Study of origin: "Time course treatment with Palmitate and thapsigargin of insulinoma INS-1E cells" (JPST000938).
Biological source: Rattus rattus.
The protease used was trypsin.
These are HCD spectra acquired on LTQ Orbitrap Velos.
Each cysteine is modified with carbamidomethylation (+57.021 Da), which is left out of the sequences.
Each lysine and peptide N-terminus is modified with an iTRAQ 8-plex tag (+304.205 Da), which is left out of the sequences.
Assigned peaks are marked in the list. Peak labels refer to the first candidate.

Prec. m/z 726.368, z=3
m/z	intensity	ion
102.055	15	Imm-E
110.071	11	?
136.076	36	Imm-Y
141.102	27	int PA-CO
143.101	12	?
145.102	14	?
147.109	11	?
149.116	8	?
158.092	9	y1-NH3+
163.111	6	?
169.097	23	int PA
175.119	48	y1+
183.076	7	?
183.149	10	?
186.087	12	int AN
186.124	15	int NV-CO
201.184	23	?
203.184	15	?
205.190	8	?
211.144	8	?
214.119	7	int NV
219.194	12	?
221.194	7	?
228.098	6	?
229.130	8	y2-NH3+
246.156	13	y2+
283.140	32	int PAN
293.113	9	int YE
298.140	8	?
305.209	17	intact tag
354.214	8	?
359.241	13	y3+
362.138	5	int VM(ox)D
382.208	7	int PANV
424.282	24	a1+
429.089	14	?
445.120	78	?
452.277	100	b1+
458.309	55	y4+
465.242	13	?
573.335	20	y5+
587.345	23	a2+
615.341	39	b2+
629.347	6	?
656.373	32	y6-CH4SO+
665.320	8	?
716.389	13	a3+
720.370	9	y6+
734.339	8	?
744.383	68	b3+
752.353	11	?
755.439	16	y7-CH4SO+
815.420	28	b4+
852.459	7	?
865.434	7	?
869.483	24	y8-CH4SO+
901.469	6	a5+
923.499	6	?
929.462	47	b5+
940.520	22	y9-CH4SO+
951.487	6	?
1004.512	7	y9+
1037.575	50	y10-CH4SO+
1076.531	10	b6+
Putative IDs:
- FYEANFPANVM(ox)DVIAR (confidence 0.99)
Explained intensity: 73%
Bonds covered: 13 of 15
Source protein: Probable ATP-dependent RNA helicase DDX5 (Ddx5, A0A8I6G4Y3)
Protein positions: 98-113
Precursor neutral mass: 2176.082 Da
Termini: one end was not made by the enzyme